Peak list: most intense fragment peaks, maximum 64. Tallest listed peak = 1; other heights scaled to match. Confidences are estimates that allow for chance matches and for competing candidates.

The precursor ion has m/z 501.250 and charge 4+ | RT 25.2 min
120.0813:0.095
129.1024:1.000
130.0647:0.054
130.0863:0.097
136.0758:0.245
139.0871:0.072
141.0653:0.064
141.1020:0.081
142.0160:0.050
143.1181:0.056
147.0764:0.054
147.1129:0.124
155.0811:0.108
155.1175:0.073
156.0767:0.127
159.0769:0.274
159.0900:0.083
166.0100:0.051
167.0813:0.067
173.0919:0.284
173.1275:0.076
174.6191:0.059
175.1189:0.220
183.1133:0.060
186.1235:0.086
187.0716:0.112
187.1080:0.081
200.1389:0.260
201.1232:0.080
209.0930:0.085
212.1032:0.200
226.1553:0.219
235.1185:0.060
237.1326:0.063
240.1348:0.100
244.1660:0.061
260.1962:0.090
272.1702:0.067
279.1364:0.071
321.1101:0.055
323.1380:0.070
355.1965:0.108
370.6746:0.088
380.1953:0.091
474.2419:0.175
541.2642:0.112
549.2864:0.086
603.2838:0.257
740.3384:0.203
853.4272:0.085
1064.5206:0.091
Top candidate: DAPKEPATQPNLHENNAR [good, 90%]
PTMs: none
Calculated monoisotopic mass: 2000.9664 Da
Bond coverage: 8 of 17
Precursor neutral mass: 2000.971 Da
Order not shown by the fragments: D1-A2, P3-E5, P6-Q9, P10-N11, N15-A17
Labelled peaks: {"159.0769": "a2", "175.1189": "y1", "187.0716": "b2", "355.1965": "PKE internal", "370.6746": "y6²⁺", "380.1953": "LHE internal", "474.2419": "y4", "541.2642": "b5", "603.2838": "y5", "740.3384": "y6", "853.4272": "y7", "1064.5206": "y9"}

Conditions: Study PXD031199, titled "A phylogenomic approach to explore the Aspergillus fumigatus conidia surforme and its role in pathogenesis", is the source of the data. Sample conditions: material: conidial surface peptides (trypsin shaving); medium: potato dextrose agar. The digesting enzyme was trypsin. Instrument used: Q Exactive HF.